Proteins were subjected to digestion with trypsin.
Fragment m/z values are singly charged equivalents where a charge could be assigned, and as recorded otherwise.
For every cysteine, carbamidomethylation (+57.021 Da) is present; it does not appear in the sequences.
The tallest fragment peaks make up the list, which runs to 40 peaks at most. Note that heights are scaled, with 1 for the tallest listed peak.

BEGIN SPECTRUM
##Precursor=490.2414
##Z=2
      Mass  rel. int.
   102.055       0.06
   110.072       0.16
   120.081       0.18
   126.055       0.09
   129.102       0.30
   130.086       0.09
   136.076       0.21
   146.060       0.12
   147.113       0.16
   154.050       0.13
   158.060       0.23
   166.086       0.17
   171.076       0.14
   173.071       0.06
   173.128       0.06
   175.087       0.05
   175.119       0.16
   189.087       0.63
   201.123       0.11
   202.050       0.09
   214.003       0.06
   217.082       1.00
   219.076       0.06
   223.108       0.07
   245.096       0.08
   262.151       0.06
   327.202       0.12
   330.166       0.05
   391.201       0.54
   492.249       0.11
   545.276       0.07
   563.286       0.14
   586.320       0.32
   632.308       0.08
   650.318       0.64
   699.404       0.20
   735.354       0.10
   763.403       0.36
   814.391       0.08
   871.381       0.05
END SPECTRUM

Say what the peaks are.
y(1) +K (147.11), y(3) +PM(+15.99) (391.20), y(4) +T (492.25), y(5) +A (563.29), y(6) +S (650.32), y(7) +I (763.40), b(2) +SE (217.08), b(3) +I (330.17), y(1)-H2O (129.10), y(1)-NH3 (130.09), y(3)-CH4SO (327.20), y(5)-H2O (545.28), y(6)-CH4SO (586.32), y(6)-H2O (632.31), y(7)-CH4SO (699.40), a(2) (189.09), int(IS-CO) (173.13), int(IS) (201.12), int(PM(+15.99)) (245.10), immonium E (102.06)

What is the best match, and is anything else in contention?
SEISATPM(+15.99)K (very high, 99%)

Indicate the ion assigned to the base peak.
That peak, m/z 217.082, is b(2): the first 2 residues (SE), charge 1+.

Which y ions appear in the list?
y1, y3, y4, y5, y6 and y7.